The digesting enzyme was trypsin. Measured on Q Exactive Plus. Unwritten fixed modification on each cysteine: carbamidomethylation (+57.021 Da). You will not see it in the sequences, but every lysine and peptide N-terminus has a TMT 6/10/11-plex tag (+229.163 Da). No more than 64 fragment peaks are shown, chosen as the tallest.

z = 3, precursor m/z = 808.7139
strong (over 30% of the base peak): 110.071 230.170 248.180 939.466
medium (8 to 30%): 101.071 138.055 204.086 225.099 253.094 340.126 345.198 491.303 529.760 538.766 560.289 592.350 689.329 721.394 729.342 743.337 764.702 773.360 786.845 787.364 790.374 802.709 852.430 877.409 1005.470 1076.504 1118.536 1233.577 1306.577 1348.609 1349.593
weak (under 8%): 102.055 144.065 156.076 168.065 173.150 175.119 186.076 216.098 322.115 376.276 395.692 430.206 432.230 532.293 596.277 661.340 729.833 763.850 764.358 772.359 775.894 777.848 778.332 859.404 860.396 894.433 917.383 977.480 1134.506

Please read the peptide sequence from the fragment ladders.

The precursor has m/z 808.7139 and charge 3+, which gives a neutral mass of 2423.120 Da.

The y series goes from the C-terminus, and its starting value is water plus a proton (19.018):
y2 491.303: +472.285 = a gap that may be D + K(+229.16) (this step gives no order)
y3 592.350: +101.047 = T
y4 721.394: +129.044 = E
y5 852.430: +131.036 = M
y6 939.466: +87.036 = S
y? 1306.577: +367.111 = unidentified residues
Remaining mass between the last y ion and MH+: 1117.55 = unidentified residues

Take a proton (1.007) as the start and read the b series from the N-terminus:
b1 345.198: +344.191 = D with the terminal +229.16
b2 432.230: +87.032 = S
b3 560.289: +128.059 = Q
b4 689.329: +129.040 = E
b5 790.374: +101.045 = T
b6 877.409: +87.035 = S
b7 1005.470: +128.061 = Q
b8 1118.536: +113.066 = L/I
b9 1233.577: +115.041 = D
b10 1348.609: +115.032 = D

The complement of y 939.466 lies 137.06 from b 1348.609: H

These steps get as far as DSQETSQLDDHSMET[472.285], leaving the gaps open. L stands for leucine or isoleucine, which have the same mass.

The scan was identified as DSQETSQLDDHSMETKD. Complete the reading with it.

472.285 Da is K[+229.1629]D, whose residues add up to 472.285.
Peptide mass: 2423.116 Da (calculated).

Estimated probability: 0.99
Fragment matches: immonium H = 110.071, intact tag = 230.170, y6 = 939.466, y5 = 852.430, prec-H2O+++ = 802.709, y4 = 721.394, b4 = 689.329, b10 = 1348.609, b5 = 790.374, y3 = 592.350, b7 = 1005.470, b1 = 345.198, int. DH = 253.094, b3 = 560.289, y7++ = 538.766, b6 = 877.409, b9 = 1233.577, int. HS = 225.099, b12++ = 786.845, immonium Q = 101.071, y2 = 491.303, b8 = 1118.536, int. DHS = 340.126, y7-H2O++ = 529.760, b5-NH3 = 773.360, b11++ = 743.337, y9 = 1306.577, b12-H2O++ = 777.848, b6-H2O = 859.404, b2 = 432.230, int. SQ = 216.098, b5-H2O = 772.359, y8++ = 596.277, immonium E = 102.055, b12-NH3++ = 778.332, a3 = 532.293, int. DHS-H2O = 322.115, b6-NH3 = 860.396